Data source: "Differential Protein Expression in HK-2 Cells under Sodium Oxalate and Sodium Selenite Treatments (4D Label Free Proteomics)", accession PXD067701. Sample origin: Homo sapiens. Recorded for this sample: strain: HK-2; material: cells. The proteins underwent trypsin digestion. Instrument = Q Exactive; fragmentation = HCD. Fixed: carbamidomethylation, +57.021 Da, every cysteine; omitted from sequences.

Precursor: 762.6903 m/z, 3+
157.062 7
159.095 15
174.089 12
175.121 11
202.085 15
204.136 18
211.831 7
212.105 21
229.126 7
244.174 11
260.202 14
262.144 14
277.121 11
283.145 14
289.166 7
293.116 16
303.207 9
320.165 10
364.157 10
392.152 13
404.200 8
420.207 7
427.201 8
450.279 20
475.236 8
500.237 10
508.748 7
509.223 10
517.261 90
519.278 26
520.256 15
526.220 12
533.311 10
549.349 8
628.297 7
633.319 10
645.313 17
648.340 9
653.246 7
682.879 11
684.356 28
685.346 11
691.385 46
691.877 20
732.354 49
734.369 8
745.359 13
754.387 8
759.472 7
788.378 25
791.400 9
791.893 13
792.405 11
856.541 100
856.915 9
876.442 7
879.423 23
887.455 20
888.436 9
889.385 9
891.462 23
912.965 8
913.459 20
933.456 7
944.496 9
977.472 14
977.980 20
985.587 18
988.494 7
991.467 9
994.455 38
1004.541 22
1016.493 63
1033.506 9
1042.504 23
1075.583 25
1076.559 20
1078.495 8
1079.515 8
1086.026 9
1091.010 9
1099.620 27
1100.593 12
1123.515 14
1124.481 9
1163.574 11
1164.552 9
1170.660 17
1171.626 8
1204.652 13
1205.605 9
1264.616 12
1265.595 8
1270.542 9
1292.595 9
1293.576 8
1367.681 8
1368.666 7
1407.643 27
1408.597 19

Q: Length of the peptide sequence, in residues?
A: Residue count: 20.

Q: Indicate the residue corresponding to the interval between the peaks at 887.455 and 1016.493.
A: Delta = 129.038; match: glutamate (E) (residue mass 129.043).

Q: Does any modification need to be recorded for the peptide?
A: No, nothing to report.

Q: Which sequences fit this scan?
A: SGFARPGDVEFEDFSQPMNR (secure)

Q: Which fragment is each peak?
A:
175.121: y1
289.166: y2
392.152: int. FED
420.207: y3
500.237: y4-NH3
508.748: b10++
517.261: y4
519.278: b5
628.297: y5-NH3
732.354: y6
788.378: b8
879.423: y7
887.455: b9
988.494: a10
994.455: y8
1016.493: b10
1091.010: y19-H2O++
1264.616: a12
1292.595: b12
1407.643: b13

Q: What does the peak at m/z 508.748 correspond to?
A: The peak at m/z 508.748 comes from b10++, that is, the first 10 residues (SGFARPGDVE), charge 2+.